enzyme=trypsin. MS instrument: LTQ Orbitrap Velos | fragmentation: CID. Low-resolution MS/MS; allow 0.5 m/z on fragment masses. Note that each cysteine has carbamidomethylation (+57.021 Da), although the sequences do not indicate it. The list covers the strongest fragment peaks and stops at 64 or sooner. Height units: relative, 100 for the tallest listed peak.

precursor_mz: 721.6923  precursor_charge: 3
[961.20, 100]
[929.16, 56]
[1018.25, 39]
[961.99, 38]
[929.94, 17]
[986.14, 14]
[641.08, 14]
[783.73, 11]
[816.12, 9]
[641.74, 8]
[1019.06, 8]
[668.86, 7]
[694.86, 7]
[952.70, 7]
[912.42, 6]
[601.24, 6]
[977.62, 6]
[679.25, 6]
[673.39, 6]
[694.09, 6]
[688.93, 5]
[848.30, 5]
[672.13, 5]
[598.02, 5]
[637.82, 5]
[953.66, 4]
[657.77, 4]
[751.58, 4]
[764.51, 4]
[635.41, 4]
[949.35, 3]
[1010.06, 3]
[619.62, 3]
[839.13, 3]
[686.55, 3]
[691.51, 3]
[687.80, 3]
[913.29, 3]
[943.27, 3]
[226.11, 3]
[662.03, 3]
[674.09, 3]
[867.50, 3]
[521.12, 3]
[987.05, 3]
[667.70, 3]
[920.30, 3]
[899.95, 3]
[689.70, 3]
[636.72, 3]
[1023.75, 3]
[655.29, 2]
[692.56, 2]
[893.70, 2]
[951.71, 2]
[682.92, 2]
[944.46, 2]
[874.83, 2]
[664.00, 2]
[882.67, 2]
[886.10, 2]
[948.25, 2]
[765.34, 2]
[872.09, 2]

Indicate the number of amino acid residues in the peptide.
It has 17 residues.

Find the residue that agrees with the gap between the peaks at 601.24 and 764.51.
The gap comes to 163.27. The residue that fits is tyrosine (Y), residue mass 163.06.

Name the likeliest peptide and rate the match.
KNPEEM[+15.9949]QRLQEYNAQLR - high

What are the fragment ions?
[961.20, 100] y15^2+
[929.16, 56] ?
[1018.25, 39] y16^2+
[961.99, 38] ?
[929.94, 17] ?
[986.14, 14] b16-18^2+
[641.08, 14] y15^3+
[783.73, 11] y12^2+
[816.12, 9] ?
[641.74, 8] ?
[1019.06, 8] ?
[668.86, 7] ?
[694.86, 7] ?
[952.70, 7] ?
[912.42, 6] y14^2+
[601.24, 6] y5
[977.62, 6] ?
[679.25, 6] ?
[673.39, 6] ?
[694.09, 6] ?
[688.93, 5] ?
[848.30, 5] ?
[672.13, 5] ?
[598.02, 5] ?
[637.82, 5] ?
[953.66, 4] ?
[657.77, 4] ?
[751.58, 4] ?
[764.51, 4] y6
[635.41, 4] ?
[949.35, 3] ?
[1010.06, 3] ?
[619.62, 3] ?
[839.13, 3] ?
[686.55, 3] ?
[691.51, 3] ?
[687.80, 3] ?
[913.29, 3] ?
[943.27, 3] ?
[226.11, 3] ?
[662.03, 3] ?
[674.09, 3] ?
[867.50, 3] ?
[521.12, 3] ?
[987.05, 3] ?
[667.70, 3] ?
[920.30, 3] ?
[899.95, 3] ?
[689.70, 3] ?
[636.72, 3] ?
[1023.75, 3] ?
[655.29, 2] ?
[692.56, 2] ?
[893.70, 2] ?
[951.71, 2] ?
[682.92, 2] ?
[944.46, 2] ?
[874.83, 2] ?
[664.00, 2] ?
[882.67, 2] ?
[886.10, 2] ?
[948.25, 2] ?
[765.34, 2] y6 13C
[872.09, 2] ?

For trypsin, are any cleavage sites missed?
2 missed, following K1 and R8.

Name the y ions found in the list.
y5, y6, y12, y14, y15 and y16.

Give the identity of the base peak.
What appears at m/z 961.20 is y15^2+, namely the last 15 residues (PEEMQRLQEYNAQLR), charge 2+.

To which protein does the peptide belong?
Polycystin family receptor for egg jelly (A0A8D0Z542), residues 1668 to 1684; the same sequence is also encoded elsewhere (other genes: 8).